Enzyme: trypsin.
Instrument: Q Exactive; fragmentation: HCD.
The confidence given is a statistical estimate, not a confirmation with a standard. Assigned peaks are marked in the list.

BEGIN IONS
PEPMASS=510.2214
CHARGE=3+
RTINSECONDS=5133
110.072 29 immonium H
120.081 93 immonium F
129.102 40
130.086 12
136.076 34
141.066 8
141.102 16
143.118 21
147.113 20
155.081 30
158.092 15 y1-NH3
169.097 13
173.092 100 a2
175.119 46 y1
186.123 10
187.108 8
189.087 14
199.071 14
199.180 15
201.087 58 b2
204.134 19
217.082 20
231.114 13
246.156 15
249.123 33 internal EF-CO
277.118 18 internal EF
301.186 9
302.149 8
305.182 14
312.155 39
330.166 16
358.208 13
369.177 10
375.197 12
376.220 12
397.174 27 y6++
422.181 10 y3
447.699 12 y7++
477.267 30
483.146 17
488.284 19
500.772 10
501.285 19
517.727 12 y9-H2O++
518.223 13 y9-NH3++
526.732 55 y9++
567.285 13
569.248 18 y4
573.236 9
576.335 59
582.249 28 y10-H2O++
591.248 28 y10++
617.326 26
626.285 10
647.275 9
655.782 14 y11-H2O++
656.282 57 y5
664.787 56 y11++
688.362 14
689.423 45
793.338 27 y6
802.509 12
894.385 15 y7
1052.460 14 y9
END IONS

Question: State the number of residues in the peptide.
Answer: 13 residues long.

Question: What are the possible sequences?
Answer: AEFEGTTHSFSC[+57.0215]R
P(correct): 0.99